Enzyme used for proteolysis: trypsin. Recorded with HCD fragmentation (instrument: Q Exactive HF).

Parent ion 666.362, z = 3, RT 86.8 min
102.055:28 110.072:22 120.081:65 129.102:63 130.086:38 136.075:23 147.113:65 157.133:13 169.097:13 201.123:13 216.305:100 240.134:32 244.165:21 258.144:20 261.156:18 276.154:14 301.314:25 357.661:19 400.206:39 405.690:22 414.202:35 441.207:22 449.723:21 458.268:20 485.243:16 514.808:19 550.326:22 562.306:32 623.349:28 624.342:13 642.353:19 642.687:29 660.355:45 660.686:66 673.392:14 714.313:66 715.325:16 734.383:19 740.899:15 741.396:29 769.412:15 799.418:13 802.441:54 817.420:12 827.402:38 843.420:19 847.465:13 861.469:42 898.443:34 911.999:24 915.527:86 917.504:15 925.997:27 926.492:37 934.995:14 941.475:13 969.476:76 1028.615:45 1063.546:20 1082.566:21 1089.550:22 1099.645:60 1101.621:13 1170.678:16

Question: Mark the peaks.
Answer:
102.06,a1+
129.10,y1-H2O+
130.09,y1-NH3+
147.11,y1+
258.14,y2-H2O+
276.15,y2+
357.66,b6++
405.69,b7-NH3++
414.20,b7++
441.21,b8-NH3++
449.72,b8++
458.27,y7++
485.24,b9++
514.81,y8++
550.33,y9++
623.35,y16+++
660.36,precursor-H2O+++
660.69,precursor-NH3+++
673.39,y5+
714.31,b6+
740.90,b13++
802.44,y6+
827.40,b7+
861.47,b15++
898.44,b8+
915.53,y7+
926.00,b16++
926.49,b16++ iso1
941.48,a9+
969.48,b9+
1028.62,y8+
1082.57,b10+
1099.65,y9+
1170.68,y10+

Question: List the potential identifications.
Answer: ENREANLAAIIERLQEK
Assignment confidence: 99%